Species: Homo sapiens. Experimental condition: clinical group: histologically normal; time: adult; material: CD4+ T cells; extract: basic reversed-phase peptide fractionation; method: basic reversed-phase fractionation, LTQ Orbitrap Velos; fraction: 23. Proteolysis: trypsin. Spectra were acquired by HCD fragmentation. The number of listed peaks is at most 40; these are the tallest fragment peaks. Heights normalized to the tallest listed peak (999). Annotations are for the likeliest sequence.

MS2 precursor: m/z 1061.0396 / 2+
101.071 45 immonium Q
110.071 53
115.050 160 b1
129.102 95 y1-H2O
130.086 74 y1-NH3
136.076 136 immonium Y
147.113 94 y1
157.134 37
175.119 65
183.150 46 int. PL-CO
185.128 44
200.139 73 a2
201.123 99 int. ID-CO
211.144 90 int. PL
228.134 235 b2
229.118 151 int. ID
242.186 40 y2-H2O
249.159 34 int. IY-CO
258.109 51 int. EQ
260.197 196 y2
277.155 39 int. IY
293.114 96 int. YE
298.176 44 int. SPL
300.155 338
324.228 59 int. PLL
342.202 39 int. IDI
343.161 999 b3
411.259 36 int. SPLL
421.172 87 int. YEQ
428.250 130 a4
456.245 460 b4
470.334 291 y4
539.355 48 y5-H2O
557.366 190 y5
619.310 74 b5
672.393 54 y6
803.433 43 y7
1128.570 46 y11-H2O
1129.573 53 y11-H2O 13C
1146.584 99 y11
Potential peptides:
#1 [+43.0058]-AIDIYEQVGTNAMDSPLLK, probable, 90%
Modified residues: carbamylation on the N-terminus
Elemental formula: C92H149N23O32S
Theoretical neutral mass: 2120.0460 Da
Mass error: +8.8 ppm
Backbone bonds with an ion: 12 of 18
Source protein: Alpha-soluble NSF attachment protein (NAPA, P54920)
Protein positions: 181-199
Protein's organism: Homo sapiens
Order not fixed by the main ion series: E6-V8, G9-A12, P16-L17